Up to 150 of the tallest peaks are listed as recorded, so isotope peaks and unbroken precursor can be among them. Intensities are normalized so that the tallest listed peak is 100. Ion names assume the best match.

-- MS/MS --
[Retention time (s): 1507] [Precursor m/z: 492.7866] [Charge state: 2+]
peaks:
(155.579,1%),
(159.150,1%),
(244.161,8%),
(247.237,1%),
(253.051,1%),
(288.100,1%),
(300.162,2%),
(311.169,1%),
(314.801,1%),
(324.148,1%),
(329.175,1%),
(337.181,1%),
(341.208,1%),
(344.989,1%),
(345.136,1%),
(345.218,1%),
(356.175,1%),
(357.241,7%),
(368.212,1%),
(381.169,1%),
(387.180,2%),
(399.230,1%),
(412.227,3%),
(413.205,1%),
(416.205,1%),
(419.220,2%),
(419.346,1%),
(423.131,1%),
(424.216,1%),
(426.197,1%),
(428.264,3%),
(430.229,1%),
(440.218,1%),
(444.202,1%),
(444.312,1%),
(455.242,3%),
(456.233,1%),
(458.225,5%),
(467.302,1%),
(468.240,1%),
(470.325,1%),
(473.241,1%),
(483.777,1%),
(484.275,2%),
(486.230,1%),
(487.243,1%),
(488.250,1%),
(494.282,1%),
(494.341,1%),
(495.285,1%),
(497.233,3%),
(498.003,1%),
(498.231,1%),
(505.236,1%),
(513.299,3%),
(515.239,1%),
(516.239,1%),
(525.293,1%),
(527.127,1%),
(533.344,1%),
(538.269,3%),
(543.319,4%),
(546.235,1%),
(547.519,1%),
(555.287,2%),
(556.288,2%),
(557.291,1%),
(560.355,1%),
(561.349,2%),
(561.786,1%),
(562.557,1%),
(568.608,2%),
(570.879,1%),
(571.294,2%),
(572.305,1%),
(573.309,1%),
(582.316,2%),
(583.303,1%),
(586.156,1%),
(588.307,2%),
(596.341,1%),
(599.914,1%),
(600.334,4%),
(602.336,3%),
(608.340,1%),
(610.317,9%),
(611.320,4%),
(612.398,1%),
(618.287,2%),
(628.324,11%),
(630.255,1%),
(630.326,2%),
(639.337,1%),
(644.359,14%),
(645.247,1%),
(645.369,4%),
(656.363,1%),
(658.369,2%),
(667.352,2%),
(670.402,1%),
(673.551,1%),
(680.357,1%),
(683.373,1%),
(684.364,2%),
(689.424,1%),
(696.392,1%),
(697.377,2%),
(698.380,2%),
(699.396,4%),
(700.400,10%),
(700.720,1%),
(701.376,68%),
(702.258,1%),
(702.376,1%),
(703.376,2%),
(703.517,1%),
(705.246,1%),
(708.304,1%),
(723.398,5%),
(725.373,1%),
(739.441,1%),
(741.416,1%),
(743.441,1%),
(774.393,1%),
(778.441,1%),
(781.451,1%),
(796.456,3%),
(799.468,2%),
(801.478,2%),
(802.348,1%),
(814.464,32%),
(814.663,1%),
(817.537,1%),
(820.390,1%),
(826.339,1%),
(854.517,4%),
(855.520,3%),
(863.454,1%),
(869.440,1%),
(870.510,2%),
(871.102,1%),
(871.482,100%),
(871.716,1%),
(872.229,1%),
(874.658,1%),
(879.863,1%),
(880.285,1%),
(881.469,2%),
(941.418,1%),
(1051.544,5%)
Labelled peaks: 244.161 y2 | 357.241 y3 | 543.319 y5 | 644.359 y6 | 701.376 y7 | 814.464 y8 | 871.482 y9 | 628.324 b7 | 741.416 b8 | 525.293 y5-H2O | 683.373 y7-H2O | 684.364 y7-NH3 | 796.456 y8-H2O | 610.317 b7-H2O | 723.398 b8-H2O | 600.334 a7 | 483.777 p-H2O(2+) | 484.275 p-NH3(2+) | 345.136 internal GTDA | 611.320 b7-H2O 13C | 702.376 y7 13C
What it could be:
1. IGLGTDALPK, 0.99
Precursor mass error: -6.6 ppm | Explained intensity: 62% | Bond coverage: 7 of 9 | Protein's organism: Periconia digitata | Residues the ladder does not order: D6-A7, P9-K10

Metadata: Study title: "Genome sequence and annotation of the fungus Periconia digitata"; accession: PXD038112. organism=Periconia digitata. Sample conditions: strain: Y3 (CNCM I-4278); material: mycelium. The protein sample was treated with trypsin for digestion. The data come from timsTOF Pro.